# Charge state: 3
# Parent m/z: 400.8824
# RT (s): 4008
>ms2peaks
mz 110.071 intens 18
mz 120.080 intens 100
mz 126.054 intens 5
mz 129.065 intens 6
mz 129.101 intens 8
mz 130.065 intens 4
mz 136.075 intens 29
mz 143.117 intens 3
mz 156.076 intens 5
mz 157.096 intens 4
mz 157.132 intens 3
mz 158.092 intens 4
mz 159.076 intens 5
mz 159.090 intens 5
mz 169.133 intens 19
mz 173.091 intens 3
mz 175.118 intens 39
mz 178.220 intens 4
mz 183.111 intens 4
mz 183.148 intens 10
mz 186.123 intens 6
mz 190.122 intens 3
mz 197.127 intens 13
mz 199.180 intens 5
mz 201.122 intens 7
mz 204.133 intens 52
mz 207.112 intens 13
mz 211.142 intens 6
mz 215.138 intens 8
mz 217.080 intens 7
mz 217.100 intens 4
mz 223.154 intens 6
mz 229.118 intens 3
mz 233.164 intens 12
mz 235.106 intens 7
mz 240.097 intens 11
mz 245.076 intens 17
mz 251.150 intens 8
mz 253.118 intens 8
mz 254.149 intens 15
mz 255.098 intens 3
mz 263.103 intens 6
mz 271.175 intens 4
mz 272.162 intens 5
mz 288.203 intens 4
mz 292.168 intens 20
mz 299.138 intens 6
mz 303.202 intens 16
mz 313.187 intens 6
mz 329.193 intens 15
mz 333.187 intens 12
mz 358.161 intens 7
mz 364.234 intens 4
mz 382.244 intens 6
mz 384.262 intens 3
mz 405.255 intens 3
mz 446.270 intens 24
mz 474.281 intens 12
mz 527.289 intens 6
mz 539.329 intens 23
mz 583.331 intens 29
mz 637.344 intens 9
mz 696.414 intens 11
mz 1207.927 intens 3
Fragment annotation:
  175.118 y1
  333.187 y3
  446.270 y4
  583.331 y5
  292.168 y5++
  696.414 y6
  405.255 y7++
  527.289 y9++
  263.103 b2
  158.092 y1-NH3
  235.106 a2
  254.149 LAS-H2O internal
  272.162 LAS internal
  358.161 DEL internal
  364.234 LLH internal
  110.071 imm H
  120.080 imm F
Best hit: FDELLHLASR - near certain, 99%
Modifications: none
Theoretical neutral mass: 1199.6299 Da
Backbone bonds with an ion: 8 of 9
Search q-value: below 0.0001
Protein: 4'-phosphopantetheine phosphatase (PANK4, Q9NVE7)
Position in protein: 235-244
Neutral mass: 1199.625 Da
Stretches of unproven order: A8-S9

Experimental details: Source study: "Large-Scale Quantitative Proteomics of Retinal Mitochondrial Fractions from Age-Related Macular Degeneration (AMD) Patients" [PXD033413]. This one is from Homo sapiens. Experimental condition: material: retinal pigment epithelium, organelle-enriched fraction; clinical group: no AMD (Minnesota Grading System stage 1). The peptides result from digestion with trypsin. The spectra were recorded on Orbitrap Fusion Lumos.